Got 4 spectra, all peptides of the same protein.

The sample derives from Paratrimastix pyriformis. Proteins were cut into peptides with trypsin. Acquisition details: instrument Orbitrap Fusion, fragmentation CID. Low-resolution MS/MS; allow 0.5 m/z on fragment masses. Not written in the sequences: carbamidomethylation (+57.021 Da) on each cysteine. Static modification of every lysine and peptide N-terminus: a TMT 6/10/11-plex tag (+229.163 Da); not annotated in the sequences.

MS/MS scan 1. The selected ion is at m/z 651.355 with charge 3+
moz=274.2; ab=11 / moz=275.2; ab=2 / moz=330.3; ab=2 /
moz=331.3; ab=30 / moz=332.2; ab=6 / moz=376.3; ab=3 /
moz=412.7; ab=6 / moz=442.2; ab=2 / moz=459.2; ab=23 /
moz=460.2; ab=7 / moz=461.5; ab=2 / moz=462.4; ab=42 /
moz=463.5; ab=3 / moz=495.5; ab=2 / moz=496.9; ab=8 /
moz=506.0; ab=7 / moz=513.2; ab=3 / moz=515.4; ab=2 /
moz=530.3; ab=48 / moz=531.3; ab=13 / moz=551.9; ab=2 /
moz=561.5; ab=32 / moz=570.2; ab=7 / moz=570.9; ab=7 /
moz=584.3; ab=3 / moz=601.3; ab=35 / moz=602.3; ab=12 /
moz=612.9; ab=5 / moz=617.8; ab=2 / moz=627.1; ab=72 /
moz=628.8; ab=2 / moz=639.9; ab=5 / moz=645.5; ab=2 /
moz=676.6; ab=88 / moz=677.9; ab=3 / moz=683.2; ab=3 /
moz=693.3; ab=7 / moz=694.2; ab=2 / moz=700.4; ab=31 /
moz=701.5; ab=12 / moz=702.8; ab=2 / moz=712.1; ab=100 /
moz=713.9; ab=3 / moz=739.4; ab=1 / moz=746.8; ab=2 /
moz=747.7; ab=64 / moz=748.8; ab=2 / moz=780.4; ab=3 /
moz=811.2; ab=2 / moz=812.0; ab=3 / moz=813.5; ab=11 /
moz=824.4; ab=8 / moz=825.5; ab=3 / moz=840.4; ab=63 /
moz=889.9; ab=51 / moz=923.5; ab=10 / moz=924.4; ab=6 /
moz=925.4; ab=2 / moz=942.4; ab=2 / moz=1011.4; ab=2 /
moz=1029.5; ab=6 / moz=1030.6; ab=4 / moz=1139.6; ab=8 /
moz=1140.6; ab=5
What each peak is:
b(11)²⁺: 712.1
b(10)²⁺: 676.6
b(9)²⁺: 627.1
b(12)²⁺: 747.7
b(14)²⁺: 840.4
b(15)²⁺: 889.9
y(5): 530.3
b(6)²⁺: 462.4
y(6): 601.3
b(8)-H2O²⁺: 561.5
y(7): 700.4
y(3): 331.3
y(4): 459.2
y(5) iso1: 531.3
y(7) iso1: 701.5
y(6) iso1: 602.3
y(2): 274.2
y(8): 813.5
b(6): 923.5
b(5): 824.4
b(8): 1139.6
y(4) iso1: 460.2
b(8)²⁺: 570.2
b(4): 693.3
b(6) iso1: 924.4
y(10): 1029.5
b(8) iso1: 1140.6
y(10) iso1: 1030.6
b(5) iso1: 825.5
y(6)-NH3: 584.3
b(4) iso1: 694.2
y(4)-NH3: 442.2
b(9)-H2O²⁺: 617.8
Candidate peptides:
#1 AYTQMVSEIVAAQGVR (almost certain)

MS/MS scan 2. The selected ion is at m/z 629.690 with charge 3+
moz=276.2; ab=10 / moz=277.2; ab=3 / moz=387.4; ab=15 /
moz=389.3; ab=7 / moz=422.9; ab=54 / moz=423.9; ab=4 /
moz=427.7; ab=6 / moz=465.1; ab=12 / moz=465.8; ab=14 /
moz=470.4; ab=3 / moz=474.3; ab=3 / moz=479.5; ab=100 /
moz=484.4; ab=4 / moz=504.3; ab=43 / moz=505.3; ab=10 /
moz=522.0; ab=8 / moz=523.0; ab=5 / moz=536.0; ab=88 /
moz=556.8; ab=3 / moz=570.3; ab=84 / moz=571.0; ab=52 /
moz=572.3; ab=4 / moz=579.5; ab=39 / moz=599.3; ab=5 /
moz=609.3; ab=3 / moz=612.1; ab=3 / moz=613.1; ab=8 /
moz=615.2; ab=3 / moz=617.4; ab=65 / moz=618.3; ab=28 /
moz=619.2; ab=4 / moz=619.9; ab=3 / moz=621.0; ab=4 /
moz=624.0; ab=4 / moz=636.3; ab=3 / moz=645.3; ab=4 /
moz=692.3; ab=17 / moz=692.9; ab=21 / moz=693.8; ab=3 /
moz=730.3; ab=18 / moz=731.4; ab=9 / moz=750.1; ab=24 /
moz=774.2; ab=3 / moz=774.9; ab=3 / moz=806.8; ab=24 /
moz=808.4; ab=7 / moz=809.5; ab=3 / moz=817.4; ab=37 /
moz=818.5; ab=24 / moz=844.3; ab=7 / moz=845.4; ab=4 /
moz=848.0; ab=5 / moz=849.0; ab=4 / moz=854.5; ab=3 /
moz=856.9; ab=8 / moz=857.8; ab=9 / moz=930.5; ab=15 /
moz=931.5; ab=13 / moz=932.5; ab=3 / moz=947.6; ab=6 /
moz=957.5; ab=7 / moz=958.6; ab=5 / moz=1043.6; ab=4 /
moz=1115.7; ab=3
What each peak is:
b(6)²⁺: 479.5
b(7)²⁺: 536.0
b(8)-H2O²⁺: 570.3
y(5): 617.4
b(5)²⁺: 422.9
y(4): 504.3
b(8)²⁺: 579.5
y(7): 817.4
y(5) iso1: 618.3
y(7) iso1: 818.5
b(11)²⁺: 750.1
b(12)²⁺: 806.8
b(10)²⁺: 692.9
y(6): 730.3
y(8): 930.5
b(4)²⁺: 387.4
y(8)²⁺: 465.8
y(4) iso1: 505.3
y(2): 276.2
y(6) iso1: 731.4
y(11)-H2O²⁺: 613.1
b(13)²⁺: 856.9
b(5): 844.3
y(3): 389.3
b(6): 957.5
b(13)-H2O²⁺: 848.0
b(6) iso1: 958.6
y(5)-H2O: 599.3
b(5) iso1: 845.4
y(9): 1043.6
b(3): 645.3
Candidate peptides:
#1 HYDQALLSLLDLTR (almost certain)

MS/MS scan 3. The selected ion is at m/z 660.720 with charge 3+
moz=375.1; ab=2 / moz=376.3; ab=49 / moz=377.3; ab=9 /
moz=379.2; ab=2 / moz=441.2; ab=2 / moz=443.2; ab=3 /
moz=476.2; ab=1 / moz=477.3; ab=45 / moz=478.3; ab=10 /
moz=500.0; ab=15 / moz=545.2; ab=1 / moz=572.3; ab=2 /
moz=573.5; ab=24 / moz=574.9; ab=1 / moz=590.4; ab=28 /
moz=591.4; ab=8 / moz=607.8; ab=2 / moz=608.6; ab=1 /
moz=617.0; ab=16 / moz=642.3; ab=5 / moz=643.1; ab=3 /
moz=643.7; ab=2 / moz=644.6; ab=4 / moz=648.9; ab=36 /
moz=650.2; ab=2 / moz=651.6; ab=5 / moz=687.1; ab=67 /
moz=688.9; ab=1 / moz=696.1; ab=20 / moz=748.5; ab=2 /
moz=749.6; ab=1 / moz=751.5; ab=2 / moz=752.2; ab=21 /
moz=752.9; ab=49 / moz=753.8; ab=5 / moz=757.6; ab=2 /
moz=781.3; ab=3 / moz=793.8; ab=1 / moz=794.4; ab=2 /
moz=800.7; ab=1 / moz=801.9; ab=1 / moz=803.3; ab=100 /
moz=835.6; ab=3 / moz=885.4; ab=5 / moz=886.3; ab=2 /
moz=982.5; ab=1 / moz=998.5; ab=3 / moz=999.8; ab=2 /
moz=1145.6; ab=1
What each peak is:
b(13)²⁺: 803.3
b(11)-H2O²⁺: 687.1
y(1): 376.3
b(12)²⁺: 752.9
y(2): 477.3
y(3): 590.4
b(8)²⁺: 573.5
b(11)²⁺: 696.1
b(9)²⁺: 617.0
b(7)²⁺: 500.0
y(2) iso1: 478.3
y(1) iso1: 377.3
y(3) iso1: 591.4
b(6): 885.4
b(6)²⁺: 443.2
y(6): 835.6
b(7): 998.5
y(5): 748.5
b(9)-H2O²⁺: 607.8
b(5): 757.6
b(6) iso1: 886.3
b(8): 1145.6
y(7): 982.5
y(5) iso1: 749.6
Candidate peptides:
#1 DAEVLQLFSSAITK (almost certain)

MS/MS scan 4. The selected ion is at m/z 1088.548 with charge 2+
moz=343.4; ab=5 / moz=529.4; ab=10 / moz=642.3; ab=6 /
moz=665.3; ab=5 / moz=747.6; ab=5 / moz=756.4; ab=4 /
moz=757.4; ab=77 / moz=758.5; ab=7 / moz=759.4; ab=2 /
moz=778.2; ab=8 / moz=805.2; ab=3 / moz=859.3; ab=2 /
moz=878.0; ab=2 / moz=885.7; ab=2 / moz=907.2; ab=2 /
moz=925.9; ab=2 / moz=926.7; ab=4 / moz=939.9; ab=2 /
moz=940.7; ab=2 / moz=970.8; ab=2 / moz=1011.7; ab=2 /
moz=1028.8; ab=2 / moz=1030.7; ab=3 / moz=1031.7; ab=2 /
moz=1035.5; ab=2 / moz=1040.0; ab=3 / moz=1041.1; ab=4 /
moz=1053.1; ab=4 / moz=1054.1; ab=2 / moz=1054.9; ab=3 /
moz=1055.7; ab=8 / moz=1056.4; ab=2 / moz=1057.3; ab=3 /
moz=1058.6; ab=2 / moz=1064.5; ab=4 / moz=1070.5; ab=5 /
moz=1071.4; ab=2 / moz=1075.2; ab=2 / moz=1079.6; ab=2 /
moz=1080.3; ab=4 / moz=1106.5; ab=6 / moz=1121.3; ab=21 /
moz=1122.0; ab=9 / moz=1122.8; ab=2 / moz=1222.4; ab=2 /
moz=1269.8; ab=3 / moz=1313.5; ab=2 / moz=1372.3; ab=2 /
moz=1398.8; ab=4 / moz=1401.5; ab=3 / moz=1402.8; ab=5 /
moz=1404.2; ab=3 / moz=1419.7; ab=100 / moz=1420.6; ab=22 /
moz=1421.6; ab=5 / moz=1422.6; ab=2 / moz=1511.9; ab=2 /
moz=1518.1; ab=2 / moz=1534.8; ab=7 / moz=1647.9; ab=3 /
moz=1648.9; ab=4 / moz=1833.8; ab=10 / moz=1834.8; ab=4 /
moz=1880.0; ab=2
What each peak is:
y(13): 1419.7
b(4): 757.4
y(13) iso1: 1420.6
b(2): 529.4
y(16): 1833.8
y(7): 778.2
y(14): 1534.8
b(4) iso1: 758.5
b(3): 642.3
y(10): 1106.5
b(7): 1070.5
y(6): 665.3
b(1): 343.4
b(10): 1398.8
y(15) iso1: 1648.9
y(16) iso1: 1834.8
y(15): 1647.9
y(13)-H2O: 1401.5
b(9): 1269.8
b(11): 1511.9
y(8): 907.2
b(7) iso1: 1071.4
Candidate peptides:
#1 IWLDPSEAQEISMANSR (almost certain)

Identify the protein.
Ribosomal protein L19 (PAPYR_10548, A0ABQ8U7J0).